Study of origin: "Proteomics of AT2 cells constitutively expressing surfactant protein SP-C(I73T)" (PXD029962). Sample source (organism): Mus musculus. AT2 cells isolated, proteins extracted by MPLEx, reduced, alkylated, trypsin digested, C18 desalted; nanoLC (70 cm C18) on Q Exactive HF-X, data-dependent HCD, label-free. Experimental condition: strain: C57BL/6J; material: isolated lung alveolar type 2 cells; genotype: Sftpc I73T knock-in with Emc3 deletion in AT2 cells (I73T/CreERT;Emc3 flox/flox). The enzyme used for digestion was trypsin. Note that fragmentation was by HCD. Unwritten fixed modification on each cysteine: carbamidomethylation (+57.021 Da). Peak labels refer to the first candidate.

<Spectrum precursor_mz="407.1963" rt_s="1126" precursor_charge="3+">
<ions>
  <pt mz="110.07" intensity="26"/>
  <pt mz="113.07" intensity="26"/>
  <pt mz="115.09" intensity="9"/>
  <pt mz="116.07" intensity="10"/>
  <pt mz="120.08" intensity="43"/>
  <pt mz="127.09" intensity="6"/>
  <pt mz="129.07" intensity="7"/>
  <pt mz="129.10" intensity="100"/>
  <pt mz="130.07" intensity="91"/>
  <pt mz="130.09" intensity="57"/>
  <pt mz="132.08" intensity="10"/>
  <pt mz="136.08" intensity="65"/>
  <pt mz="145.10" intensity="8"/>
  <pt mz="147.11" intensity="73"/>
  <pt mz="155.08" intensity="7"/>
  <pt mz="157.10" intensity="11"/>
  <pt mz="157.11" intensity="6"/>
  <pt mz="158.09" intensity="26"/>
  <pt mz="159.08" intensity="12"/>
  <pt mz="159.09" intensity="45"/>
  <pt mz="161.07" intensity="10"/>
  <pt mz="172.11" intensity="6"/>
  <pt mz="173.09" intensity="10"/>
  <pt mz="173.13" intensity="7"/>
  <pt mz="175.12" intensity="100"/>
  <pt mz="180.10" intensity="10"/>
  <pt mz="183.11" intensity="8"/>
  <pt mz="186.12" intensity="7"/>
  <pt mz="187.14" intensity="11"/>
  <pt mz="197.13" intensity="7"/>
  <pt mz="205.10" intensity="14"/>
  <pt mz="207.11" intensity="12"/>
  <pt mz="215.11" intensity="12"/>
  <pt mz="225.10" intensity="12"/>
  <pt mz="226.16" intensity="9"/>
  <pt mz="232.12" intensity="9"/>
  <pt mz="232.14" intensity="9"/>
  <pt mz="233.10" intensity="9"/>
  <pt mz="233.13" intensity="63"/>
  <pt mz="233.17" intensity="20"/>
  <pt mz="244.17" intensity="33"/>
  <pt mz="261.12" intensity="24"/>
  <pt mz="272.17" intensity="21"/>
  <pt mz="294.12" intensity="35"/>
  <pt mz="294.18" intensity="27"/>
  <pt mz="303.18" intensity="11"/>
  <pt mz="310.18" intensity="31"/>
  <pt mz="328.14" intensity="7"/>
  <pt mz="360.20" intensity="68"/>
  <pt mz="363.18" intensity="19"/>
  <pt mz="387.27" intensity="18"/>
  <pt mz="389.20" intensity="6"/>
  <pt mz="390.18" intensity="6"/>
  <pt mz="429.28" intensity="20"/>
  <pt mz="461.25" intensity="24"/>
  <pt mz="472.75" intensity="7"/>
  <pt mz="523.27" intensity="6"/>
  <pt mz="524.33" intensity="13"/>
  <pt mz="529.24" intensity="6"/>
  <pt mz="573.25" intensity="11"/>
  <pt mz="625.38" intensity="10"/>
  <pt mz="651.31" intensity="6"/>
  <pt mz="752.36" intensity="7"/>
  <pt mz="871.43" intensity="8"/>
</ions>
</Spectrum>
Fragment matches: 175.12 y1; 360.20 y4; 159.09 imm(W); 158.09 y1-NH3; 461.25 y5; 215.11 y2-NH3; 303.18 y3; 573.25 b5; 232.14 y2; 183.11 b2-NH3; 157.11 y1-H2O
Peptide: KAEEDWTGAGR
Estimated probability: 0.99
Formula: C51H78N16O19 | Precursor error: +3.4 ppm | Share of listed intensity explained: 23% | Bond coverage: 6 of 10 | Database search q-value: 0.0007 | Measured neutral mass: 1218.567 Da